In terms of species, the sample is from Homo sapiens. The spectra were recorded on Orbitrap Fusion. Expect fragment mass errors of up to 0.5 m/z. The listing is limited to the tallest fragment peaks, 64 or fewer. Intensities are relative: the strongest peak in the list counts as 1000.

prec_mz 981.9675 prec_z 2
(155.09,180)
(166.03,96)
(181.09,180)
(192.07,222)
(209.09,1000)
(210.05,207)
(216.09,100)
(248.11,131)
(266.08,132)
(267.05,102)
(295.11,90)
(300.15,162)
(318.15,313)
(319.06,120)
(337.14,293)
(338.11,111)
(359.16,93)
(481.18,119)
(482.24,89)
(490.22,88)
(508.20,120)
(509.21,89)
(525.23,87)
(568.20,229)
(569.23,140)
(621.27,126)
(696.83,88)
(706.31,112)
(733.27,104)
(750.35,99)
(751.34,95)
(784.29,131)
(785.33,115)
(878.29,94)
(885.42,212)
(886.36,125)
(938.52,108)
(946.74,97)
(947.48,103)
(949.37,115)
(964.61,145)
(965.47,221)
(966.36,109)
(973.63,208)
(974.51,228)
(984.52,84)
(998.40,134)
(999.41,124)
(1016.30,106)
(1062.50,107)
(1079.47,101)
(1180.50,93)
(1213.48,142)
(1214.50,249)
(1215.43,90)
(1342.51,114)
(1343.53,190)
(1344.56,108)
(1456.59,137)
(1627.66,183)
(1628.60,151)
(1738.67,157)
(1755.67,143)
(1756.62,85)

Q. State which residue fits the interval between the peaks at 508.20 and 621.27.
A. With a residue mass of 113.08, leucine or isoleucine (L/I) matches the gap of 113.07.

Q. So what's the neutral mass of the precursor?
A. Computed: 1961.920 Da. Method: (m/z − 1.00728) × 2.

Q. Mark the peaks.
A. [(155.09, "y(1)"), (318.15, "y(2)"), (481.18, "y(3)"), (568.20, "y(4)"), (784.29, "y(6)"), (885.42, "y(7)"), (998.40, "y(8)"), (1213.48, "y(10)"), (1342.51, "y(11)"), (209.09, "b(2)"), (337.14, "b(3)"), (508.20, "b(5)"), (621.27, "b(6)"), (750.35, "b(7)"), (965.47, "b(9)"), (300.15, "y(2)-H2O"), (192.07, "b(2)-NH3"), (490.22, "b(5)-H2O"), (733.27, "b(7)-NH3"), (947.48, "b(9)-H2O"), (1627.66, "b(15)-H2O"), (181.09, "a(2)"), (886.36, "y(7) M+1"), (966.36, "b(9) M+1"), (1628.60, "b(15)-H2O M+1")]

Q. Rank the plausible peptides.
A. AHQGNLESQLTSESYYK(+8)
Estimated confidence: 99%